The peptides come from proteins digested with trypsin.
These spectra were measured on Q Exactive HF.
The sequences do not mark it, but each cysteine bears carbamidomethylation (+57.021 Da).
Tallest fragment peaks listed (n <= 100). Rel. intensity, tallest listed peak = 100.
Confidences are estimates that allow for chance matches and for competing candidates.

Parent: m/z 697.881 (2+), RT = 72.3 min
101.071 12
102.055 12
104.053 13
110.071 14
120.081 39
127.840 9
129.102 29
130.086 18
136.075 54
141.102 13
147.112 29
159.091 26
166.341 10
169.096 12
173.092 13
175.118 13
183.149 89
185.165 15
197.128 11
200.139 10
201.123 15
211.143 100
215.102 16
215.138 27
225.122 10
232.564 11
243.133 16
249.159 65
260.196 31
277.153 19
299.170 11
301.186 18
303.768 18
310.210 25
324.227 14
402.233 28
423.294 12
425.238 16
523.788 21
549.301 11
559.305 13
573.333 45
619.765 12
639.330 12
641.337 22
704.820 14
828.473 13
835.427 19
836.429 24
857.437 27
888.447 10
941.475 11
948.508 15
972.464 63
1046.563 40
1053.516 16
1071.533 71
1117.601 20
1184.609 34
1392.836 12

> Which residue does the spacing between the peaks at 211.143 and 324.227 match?
The gap is 113.084, which matches leucine or isoleucine (L/I), residue mass 113.084.

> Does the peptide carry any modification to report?
None.

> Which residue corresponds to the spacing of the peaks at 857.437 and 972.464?
Here the gap is 115.027, a match for aspartate (D) with its residue mass of 115.027.

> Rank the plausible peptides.
LPIVDFATYDIK - high, 99%

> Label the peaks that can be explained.
120.081  F immonium
129.102  y1-18
130.086  y1-17
136.075  Y immonium
147.112  y1
173.092  internal AT
183.149  a2
211.143  b2
215.102  internal VD
260.196  y2
310.210  internal PIV
324.227  b3
423.294  b4
425.238  internal PIVD
639.330  y5
641.337  y11(2+)
857.437  y7
972.464  y8
1053.516  y9-18
1071.533  y9
1184.609  y10

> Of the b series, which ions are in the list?
b2, b3 and b4.